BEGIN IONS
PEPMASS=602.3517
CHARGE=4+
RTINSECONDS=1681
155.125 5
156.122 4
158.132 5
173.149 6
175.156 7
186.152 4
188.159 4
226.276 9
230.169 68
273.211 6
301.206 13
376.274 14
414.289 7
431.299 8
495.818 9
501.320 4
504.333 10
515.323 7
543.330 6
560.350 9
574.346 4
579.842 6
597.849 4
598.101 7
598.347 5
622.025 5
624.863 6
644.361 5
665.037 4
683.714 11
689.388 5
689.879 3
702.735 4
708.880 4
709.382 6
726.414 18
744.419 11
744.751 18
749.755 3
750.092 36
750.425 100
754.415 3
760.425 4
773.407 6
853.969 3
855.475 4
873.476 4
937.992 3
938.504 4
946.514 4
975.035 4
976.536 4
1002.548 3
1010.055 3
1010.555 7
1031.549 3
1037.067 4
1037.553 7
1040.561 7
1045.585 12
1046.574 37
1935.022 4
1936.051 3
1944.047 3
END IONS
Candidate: (tmt)-ALEK(tmt)EEEEEK(tmt)QK(tmt) 0.99
Molecular formula: C94[13C]16H184N20[15N]4O34 | Monoisotopic mass: 2405.3825 Da | Precursor mass error: -2.0 ppm | Matched intensity: 37% | Backbone bonds with an ion: 10 of 11 | Protein: Pre-mRNA-processing factor 40 homolog A (PRPF40A, O75400) | Protein's organism: Homo sapiens
Ions assigned:
230.17  whole tag
376.27  y1
301.21  b1
504.33  y2
560.35  y5++
495.82  y4++
431.30  y3++
598.10  precursor-NH3++++
515.32  b5++
414.29  b2
543.33  b3
273.21  a1
773.41  b9++
709.38  b8++ 13C
624.86  y6++
579.84  b6++
644.36  b7++
622.03  y9+++
689.39  y7++
598.35  precursor-NH3++++ 13C
702.74  y11+++
597.85  precursor-H2O++++
708.88  b8++
665.04  y10+++

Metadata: Organism of origin: Homo sapiens. Sample details: strain: SaOS-2; material: osteosarcoma cells; tmt mix: MST4 overexpression and empty vector control, three replicates each. Protease for the digest: trypsin. The peptide ions were fragmented by HCD; the mass spectrometer was Orbitrap Fusion.